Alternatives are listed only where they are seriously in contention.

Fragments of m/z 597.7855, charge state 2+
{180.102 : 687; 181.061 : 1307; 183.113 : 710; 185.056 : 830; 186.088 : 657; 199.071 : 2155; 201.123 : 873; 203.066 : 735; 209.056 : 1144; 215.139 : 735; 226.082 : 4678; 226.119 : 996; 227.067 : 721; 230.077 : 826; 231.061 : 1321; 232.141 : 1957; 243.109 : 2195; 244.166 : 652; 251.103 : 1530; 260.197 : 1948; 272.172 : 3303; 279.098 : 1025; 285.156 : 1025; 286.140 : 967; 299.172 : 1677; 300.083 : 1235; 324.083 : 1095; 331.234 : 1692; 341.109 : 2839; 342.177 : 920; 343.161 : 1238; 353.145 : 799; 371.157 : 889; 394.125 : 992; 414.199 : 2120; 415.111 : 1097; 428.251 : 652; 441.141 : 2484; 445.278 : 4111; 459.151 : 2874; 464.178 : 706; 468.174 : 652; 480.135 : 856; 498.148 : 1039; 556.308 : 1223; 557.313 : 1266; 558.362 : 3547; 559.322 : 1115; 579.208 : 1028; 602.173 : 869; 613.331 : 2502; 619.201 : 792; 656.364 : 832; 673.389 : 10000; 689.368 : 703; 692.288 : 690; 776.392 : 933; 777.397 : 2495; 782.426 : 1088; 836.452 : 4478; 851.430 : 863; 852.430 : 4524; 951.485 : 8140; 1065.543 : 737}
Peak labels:
260.20 y2
331.23 y3
445.28 y4
558.36 y5
673.39 y6
836.45 y7
951.49 y8
428.25 y4-NH3
656.36 y6-NH3
226.08 b2-H2O
227.07 b2-NH3
341.11 b3-H2O
619.20 b5-H2O
186.09 int NA
230.08 int ND
251.10 int DY-CO
279.10 int DY
299.17 int INA
343.16 int DIN
394.13 int DYD
414.20 int DINA
Peptide call: ENDYDINALK
How sure: confident, 99%
Modified residues: none
Molecular formula: C51H79N13O20
Calculated mass: 1193.5564 Da
Precursor mass error: +0.0 ppm
Intensity explained: 49%
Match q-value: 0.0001
Source protein: Protein SLY1 (SLY1, P22213)
Taxon: Saccharomyces cerevisiae

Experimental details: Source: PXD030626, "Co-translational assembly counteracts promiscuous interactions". This sample is of Saccharomyces cerevisiae origin. The study asks whether structural motifs in yeast nucleoporins drive co-translational assembly of nuclear pore subcomplexes. Quantitative mass spectrometry of StrepII-tagged Nsp1 pull-downs compared complex composition between Nup57 wild-type and Nup57 mutant strains (alpha-beta domain deletion and CCS1 chimeras with Nup82). Proteins were subjected to digestion with trypsin. Which instrument? Orbitrap Fusion Lumos. Multiply charged fragments may be listed at their singly charged m/z, since the data were charge-deconvoluted.